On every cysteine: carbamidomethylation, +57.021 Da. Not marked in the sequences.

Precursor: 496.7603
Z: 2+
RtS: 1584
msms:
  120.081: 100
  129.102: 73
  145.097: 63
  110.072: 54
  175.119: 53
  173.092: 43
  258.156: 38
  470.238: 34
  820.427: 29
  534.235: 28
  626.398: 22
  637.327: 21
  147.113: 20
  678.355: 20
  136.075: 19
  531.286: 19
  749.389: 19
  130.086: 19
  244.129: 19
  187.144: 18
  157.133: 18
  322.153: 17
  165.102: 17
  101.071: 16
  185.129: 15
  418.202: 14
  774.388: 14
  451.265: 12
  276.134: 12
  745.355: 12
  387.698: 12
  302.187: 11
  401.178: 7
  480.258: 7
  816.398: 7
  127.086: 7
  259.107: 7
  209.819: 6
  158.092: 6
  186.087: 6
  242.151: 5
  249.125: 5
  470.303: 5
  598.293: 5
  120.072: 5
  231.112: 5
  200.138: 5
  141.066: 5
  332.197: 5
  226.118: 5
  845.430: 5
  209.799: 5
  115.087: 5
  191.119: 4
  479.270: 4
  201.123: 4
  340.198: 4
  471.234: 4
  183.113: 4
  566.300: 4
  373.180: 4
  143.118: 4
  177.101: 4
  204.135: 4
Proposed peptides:
1) TAAAFINER, probability 99%
Modified residues: none
Elemental formula: C43H69N13O14
Calculated monoisotopic mass: 991.5087 Da
Mass error: -2.7 ppm
Share of listed intensity explained: 38%
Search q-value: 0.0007
Protein's organism: Phaeodactylum tricornutum
Residues whose order the peaks leave open: T1-A2, N7-E8
Fragment annotation: 120.081 imm. F; 145.097 a2; 175.119 y1; 173.092 b2; 820.427 y7; 678.355 y5; 531.286 y4; 749.389 y6; 244.129 b3; 418.202 y3; 401.178 y3-NH3; 158.092 y1-NH3; 332.197 internal AFI; 226.118 b3-H2O

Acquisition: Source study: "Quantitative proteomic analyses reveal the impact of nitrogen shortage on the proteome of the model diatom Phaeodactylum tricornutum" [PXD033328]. Organism of origin: Phaeodactylum tricornutum. Experimental condition: strain: Pt1 CCMP2561; material: cells; time: 7 days. Proteolytic enzyme: trypsin. Tandem mass spectra were obtained on Q Exactive HF by means of HCD fragmentation.